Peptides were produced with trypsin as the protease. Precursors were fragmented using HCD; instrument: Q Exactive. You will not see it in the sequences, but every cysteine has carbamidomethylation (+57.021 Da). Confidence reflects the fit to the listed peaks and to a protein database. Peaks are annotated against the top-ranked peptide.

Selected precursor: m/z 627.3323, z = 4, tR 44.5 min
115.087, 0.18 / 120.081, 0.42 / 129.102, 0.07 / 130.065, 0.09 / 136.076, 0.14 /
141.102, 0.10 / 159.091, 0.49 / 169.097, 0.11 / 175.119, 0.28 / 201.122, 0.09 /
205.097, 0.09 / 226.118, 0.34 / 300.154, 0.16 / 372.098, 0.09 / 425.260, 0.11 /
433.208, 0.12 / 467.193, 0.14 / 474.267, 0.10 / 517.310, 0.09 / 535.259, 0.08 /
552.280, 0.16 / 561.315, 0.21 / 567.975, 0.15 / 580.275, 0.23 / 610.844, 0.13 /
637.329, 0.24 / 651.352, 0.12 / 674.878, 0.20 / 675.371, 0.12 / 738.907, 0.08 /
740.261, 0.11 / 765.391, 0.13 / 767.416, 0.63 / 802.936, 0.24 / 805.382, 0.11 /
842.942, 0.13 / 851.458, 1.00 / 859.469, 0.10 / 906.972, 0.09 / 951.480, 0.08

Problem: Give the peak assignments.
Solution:
immonium F 120.081
PA-CO internal 141.102
PA internal 169.097
y1 175.119
b2 205.097
PQ internal 226.118
y3 425.260
GFDL internal 433.208
b4 467.193
a5 552.280
y9++ 561.315
y15+++ 567.975
b5 580.275
y10++ 610.844
y5 651.352
y11++ 674.878
y12++ 738.907
y13++ 767.416
y14++ 802.936
b7 805.382
y15-NH3++ 842.942
y15++ 851.458
y16-NH3++ 906.972

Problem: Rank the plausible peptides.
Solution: FGFDLPQPAGQQVLNSRPEHIR, probability 99%

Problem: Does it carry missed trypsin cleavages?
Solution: None were missed.

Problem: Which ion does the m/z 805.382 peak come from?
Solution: The peak at m/z 805.382 is the ion b7, which here means the first 7 residues (FGFDLPQ), charge 1+.

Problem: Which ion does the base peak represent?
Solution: m/z 851.458 is identified as y15++, representing the last 15 residues (PAGQQVLNSRPEHIR), charge 2+.

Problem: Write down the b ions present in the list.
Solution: b2, b4, b5 and b7.